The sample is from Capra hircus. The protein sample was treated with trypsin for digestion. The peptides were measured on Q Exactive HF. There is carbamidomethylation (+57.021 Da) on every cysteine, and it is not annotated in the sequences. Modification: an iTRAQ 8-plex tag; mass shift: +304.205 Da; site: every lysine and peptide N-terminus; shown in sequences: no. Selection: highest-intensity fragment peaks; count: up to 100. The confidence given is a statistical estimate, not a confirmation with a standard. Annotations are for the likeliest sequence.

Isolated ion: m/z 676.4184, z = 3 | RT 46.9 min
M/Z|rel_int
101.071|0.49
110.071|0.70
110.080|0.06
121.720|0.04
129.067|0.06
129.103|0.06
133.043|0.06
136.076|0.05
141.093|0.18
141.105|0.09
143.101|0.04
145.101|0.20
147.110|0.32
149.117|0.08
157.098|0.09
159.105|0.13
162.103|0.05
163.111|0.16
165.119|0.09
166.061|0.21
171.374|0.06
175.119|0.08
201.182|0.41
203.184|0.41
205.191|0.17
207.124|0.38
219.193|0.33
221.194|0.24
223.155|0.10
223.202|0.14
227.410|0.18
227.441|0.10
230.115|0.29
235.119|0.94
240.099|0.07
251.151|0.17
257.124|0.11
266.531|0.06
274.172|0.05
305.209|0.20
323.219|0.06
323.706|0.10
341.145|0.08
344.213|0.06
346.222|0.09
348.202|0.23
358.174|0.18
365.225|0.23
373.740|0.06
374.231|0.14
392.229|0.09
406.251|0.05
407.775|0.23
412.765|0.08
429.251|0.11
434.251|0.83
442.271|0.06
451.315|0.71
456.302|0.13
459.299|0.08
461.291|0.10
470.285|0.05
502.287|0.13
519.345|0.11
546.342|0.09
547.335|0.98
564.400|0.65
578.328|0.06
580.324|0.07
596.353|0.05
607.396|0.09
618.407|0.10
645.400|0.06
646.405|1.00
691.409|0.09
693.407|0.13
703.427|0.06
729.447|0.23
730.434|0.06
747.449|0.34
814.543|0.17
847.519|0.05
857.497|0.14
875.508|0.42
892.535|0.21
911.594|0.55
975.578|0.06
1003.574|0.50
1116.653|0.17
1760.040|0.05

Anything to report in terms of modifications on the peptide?
None to report.

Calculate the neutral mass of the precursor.
It is 2026.233 Da, since (m/z − 1.00728) × 3 gives that value.

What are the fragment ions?
mz,ion
101.07,imm. Q
110.07,imm. H
207.12,int PH-CO
223.16,int HL-CO
230.12,int TQ
235.12,int PH
251.15,int HL
257.12,int QQ
305.21,tag ion
348.20,int LPH
407.78,y(4)^2
434.25,b(1)
451.32,y(1)
456.30,y(5)^2
519.35,a(2)
547.34,b(2)
564.40,y(2)
618.41,a(3)
646.41,b(3)
729.45,b(4)-H2O
747.45,b(4)
814.54,y(4)
847.52,a(5)
857.50,b(5)-H2O
875.51,b(5)
911.59,y(5)
975.58,a(6)
1003.57,b(6)
1116.65,b(7)

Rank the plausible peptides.
ELVTQQLPHLLK
Confidence: very strong

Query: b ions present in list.
b1, b2, b3, b4, b5, b6 and b7.

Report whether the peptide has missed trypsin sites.
Zero missed sites.

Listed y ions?
y1, y2, y4 and y5.

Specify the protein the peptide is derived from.
Protein S100-A13 (S100A13, A0A452DSQ1), residues 40 to 51.